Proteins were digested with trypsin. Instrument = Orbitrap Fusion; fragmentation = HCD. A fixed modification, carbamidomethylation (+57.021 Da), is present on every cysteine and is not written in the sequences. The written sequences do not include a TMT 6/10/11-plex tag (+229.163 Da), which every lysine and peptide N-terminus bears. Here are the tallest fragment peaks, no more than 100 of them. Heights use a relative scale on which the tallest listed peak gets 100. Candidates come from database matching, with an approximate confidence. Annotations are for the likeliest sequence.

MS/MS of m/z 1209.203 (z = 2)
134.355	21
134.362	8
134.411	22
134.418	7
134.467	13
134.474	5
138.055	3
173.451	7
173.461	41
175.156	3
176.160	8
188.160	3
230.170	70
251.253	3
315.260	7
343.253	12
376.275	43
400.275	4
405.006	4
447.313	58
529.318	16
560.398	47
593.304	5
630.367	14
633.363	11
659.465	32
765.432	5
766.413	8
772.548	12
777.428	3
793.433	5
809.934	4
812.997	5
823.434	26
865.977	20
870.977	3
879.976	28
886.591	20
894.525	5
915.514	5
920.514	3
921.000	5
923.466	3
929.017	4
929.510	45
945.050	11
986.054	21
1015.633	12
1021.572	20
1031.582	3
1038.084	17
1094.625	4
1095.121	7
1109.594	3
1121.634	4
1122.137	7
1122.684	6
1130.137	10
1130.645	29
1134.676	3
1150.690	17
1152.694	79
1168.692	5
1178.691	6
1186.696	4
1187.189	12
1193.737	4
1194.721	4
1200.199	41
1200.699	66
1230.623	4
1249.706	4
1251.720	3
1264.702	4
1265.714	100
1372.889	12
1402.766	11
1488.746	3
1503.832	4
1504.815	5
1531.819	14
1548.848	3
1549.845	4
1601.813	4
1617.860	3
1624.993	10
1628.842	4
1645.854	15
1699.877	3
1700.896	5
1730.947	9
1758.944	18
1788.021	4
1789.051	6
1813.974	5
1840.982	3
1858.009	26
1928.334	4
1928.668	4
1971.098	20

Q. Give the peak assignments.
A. {"y1": 376.28, "y2": 447.31, "y3": 560.40, "y4": 659.47, "y5": 772.55, "y6": 886.59, "y7": 1015.63, "y8": 1152.69, "y10": 1624.99, "y10(2+)": 813.00, "y11(2+)": 894.53, "y12(2+)": 945.05, "y14(2+)": 1038.08, "b1": 343.25, "b2": 400.28, "b3": 529.32, "b4": 630.37, "b5": 793.43, "b6": 1150.69, "b7": 1265.71, "b7(2+)": 633.36, "b8": 1402.77, "b9": 1531.82, "b9(2+)": 766.41, "b10": 1645.85, "b10(2+)": 823.43, "b11": 1758.94, "b11(2+)": 879.98, "b12": 1858.01, "b12(2+)": 929.51, "b13": 1971.10, "b13(2+)": 986.05, "b14(2+)": 1021.57, "y8-18": 1134.68, "y9-18": 1249.71, "b10-17": 1628.84, "b11-18(2+)": 870.98, "b12-17": 1840.98, "b12-18(2+)": 920.51, "b12-17(2+)": 921.00, "a1": 315.26, "a5": 765.43, "a9": 1503.83, "a10": 1617.86, "a11": 1730.95, "p-18(2+)": 1200.20, "p-17(2+)": 1200.70, "cleaved tag": 230.17}

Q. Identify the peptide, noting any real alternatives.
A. LGETYKDHENIVIAK
Certainty: 99%